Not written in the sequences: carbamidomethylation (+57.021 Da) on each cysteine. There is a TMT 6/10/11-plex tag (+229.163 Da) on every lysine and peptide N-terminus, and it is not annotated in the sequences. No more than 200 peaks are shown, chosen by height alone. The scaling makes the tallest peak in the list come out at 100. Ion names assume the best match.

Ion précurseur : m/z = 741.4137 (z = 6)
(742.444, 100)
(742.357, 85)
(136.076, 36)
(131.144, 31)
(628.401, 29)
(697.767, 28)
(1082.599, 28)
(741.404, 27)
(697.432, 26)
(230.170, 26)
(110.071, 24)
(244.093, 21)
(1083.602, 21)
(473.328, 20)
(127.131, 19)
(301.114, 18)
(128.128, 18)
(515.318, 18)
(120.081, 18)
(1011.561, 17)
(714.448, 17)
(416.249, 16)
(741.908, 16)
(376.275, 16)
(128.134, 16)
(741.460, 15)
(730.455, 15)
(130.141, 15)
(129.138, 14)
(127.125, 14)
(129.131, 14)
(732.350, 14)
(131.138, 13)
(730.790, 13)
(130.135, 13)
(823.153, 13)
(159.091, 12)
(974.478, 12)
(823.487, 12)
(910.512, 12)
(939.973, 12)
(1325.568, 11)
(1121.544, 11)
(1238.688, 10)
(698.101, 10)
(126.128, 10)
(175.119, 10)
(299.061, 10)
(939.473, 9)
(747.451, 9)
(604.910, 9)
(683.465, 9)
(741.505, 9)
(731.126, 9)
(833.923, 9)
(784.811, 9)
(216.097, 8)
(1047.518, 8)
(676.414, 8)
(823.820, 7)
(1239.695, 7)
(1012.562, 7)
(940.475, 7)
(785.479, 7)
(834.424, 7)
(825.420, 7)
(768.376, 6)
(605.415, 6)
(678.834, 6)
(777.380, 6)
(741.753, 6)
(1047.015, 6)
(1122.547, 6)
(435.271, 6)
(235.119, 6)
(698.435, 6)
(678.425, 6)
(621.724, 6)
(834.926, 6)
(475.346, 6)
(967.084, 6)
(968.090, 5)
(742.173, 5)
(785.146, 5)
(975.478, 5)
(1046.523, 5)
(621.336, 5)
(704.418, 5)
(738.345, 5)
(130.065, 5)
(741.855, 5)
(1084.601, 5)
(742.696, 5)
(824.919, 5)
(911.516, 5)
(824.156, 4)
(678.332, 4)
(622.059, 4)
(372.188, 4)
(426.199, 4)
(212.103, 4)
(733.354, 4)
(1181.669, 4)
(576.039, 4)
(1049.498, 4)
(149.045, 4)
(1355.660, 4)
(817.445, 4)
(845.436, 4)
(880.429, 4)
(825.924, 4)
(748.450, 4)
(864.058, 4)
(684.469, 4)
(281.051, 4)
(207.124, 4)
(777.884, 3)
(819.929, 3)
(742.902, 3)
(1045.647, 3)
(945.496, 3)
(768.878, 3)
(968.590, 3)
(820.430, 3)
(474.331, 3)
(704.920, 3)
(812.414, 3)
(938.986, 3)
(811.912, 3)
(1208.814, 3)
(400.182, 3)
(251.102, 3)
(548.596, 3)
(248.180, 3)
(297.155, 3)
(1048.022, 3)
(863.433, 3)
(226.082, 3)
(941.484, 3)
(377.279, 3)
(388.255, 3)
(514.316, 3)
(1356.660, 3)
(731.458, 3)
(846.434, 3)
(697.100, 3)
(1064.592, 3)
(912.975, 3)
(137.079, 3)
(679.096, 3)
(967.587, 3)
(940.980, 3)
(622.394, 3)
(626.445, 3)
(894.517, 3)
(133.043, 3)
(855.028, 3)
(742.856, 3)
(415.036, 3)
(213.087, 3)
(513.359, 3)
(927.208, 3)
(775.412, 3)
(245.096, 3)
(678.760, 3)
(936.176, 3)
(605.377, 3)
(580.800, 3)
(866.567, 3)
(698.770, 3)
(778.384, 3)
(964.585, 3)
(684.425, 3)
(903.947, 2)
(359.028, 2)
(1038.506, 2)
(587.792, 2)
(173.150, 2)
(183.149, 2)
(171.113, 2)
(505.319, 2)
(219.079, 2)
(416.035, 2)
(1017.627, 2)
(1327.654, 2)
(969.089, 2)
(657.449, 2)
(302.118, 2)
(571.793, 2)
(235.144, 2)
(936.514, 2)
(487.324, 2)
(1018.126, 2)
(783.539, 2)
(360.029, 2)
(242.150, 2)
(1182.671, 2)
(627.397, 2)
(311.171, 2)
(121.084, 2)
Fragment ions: y1 +K at 376.28, y2 +P at 473.33, y4 +PL at 683.47, y7 +PAK at 1208.81, y7^2 at 604.91, y8^2 +K at 783.54, y9^3 +C at 576.04, y10^3 +H at 621.72, y12^3 +GL at 678.43, y13^2 +G at 1045.65, y13^3 at 697.43, y14^3 +V at 730.46, y15^3 +Y at 784.81, y16^3 +D at 823.15, b4 at 732.35, b5 +L at 845.44, b6 +E at 974.48, b7 +F at 1121.54, b9 +PH at 1355.66, b9^2 at 678.33, b11^2 +PT at 777.38, b12^2 +L at 833.92, b14^2 +PN at 939.47, b16^2 +VD at 1046.52, b11-H2O^2 at 768.38, b12-H2O^2 at 824.92, a5 at 817.45, a9 at 1327.65, int. GL at 171.11, int. PH-CO at 207.12, int. PN at 212.10, int. PH at 235.12, int. PNV at 311.17, int. PNVD at 426.20, imm(H) at 110.07, imm(F) at 120.08, imm(C(cam)) at 133.04, imm(Y) at 136.08, imm(W) at 159.09, intact tag at 230.17, tag reporter at 126.13, tag reporter at 127.13, tag reporter at 127.13, tag reporter at 128.13, tag reporter at 128.13, tag reporter at 129.13, tag reporter at 129.14, tag reporter at 130.14, tag reporter at 130.14, tag reporter at 131.14, tag reporter at 131.14, imm(F) 13C at 121.08, imm(Y) 13C at 137.08, y1 13C at 377.28, y2 13C at 474.33, y7^2 13C at 605.42, y10^3 13C at 622.06, y10^3 13C2 at 622.39, y12^3 13C at 678.76, b9^2 13C at 678.83, y12^3 13C2 at 679.10, y4 13C at 684.47, y13^3 13C at 697.77, y13^3 13C2 at 698.10, y13^3 13C3 at 698.44, y14^3 13C at 730.79, y14^3 13C2 at 731.13, y14^3 13C3 at 731.46, b4 13C at 733.35, b11-H2O^2 13C at 768.88, b11^2 13C at 777.88, b11^2 13C2 at 778.38, y15^3 13C at 785.15, y15^3 13C2 at 785.48, y16^3 13C at 823.49, y16^3 13C2 at 823.82, y16^3 13C3 at 824.16, b12-H2O^2 13C at 825.42, b12-H2O^2 13C2 at 825.92, b12^2 13C at 834.42, b12^2 13C2 at 834.93, b5 13C at 846.43, b14^2 13C at 939.97, b14^2 13C2 at 940.48, b14^2 13C3 at 940.98, b6 13C at 975.48, b16^2 13C at 1047.02, b16^2 13C2 at 1047.52, b16^2 13C3 at 1048.02, b7 13C at 1122.55, b9 13C at 1356.66
Match: SNWDLEFPHPTLPNVDYVGGLHCKPAKPLPK
ID confidence: 99%
Formula: C195[13C]16H324N46[15N]4O52S | Calculated monoisotopic mass: 4442.4385 Da | Mass error: +0.0 ppm | Bond coverage: 20 of 30 | Stretches of unproven order: S1-D4, P8-H9, P10-T11, P13-N14, G20-L21, P25-K27, P28-L29

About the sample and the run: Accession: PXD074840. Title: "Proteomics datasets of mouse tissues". The sample was obtained from Mus musculus. Experimental condition: strain: C57BL/6N; sex: male and female mixed in TMT set. Proteolytic enzyme: trypsin. MS instrument: Orbitrap Exploris 240 | fragmentation: HCD.